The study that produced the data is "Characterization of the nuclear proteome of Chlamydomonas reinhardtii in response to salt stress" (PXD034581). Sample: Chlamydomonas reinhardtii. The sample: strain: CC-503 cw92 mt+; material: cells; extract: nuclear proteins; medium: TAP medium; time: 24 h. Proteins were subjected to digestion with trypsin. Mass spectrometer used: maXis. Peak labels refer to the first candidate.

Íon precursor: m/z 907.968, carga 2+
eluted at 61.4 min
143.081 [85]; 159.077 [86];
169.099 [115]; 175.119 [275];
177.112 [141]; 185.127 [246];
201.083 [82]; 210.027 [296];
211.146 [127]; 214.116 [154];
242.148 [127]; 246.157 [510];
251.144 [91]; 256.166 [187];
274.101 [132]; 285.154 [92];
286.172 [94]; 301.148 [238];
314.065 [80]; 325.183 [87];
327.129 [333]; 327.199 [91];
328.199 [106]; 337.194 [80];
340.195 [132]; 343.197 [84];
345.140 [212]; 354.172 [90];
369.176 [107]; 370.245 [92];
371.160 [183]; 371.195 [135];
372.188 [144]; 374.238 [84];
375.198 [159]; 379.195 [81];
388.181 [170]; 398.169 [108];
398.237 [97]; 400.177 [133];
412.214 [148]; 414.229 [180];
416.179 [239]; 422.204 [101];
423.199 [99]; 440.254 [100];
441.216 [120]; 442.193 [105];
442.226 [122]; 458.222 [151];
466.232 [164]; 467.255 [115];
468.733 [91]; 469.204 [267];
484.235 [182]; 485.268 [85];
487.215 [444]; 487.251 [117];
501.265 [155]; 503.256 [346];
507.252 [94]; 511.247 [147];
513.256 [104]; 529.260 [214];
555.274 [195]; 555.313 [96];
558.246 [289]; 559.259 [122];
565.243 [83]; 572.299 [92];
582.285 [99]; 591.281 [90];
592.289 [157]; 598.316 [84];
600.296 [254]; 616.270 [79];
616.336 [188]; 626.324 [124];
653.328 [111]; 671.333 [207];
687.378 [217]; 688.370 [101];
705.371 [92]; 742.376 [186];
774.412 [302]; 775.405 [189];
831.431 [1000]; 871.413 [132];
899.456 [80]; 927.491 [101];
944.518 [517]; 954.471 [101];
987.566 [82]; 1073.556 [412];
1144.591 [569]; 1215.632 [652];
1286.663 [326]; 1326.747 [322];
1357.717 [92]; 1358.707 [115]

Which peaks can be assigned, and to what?
143.08 is internal-AA; 159.08 is internal-AS; 175.12 is y1; 185.13 is b2; 242.15 is internal-LQ; 246.16 is y2; 256.17 is b3; 274.10 is internal-ASD; 285.15 is internal-AAAA; 325.18 is b4-H2O; 343.20 is b4; 345.14 is internal-AASD; 371.20 is internal-LQE; 375.20 is y3; 442.23 is internal-ALQE; 458.22 is b5; 501.27 is a6; 503.26 is y4; 511.25 is b6-H2O; 529.26 is b6; 572.30 is a7; 582.29 is b7-H2O; 600.30 is b7; 616.34 is y5; 653.33 is b8-H2O; 671.33 is b8; 687.38 is y6; 742.38 is b9; 774.41 is y7; 831.43 is y8; 871.41 is b10; 899.46 is precursor-NH3²⁺; 927.49 is y9-NH3; 944.52 is y9; 1073.56 is y10; 1144.59 is y11; 1215.63 is y12; 1286.66 is y13; 1357.72 is y14

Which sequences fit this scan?
LAASDAAAAELGSALQEAR
Est. probability: 0.90

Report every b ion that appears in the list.
b2, b3, b4, b5, b6, b7, b8, b9 and b10.

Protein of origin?
CBM20 domain-containing protein (CHLRE_12g492750v5, A0A2K3D1W5), residues 1240 to 1258.

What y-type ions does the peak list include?
y1, y2, y3, y4, y5, y6, y7, y8, y9, y10, y11, y12, y13 and y14.

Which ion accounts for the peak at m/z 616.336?
The signal at m/z 616.336 corresponds to y5, namely the last 5 residues (LQEAR), charge 1+.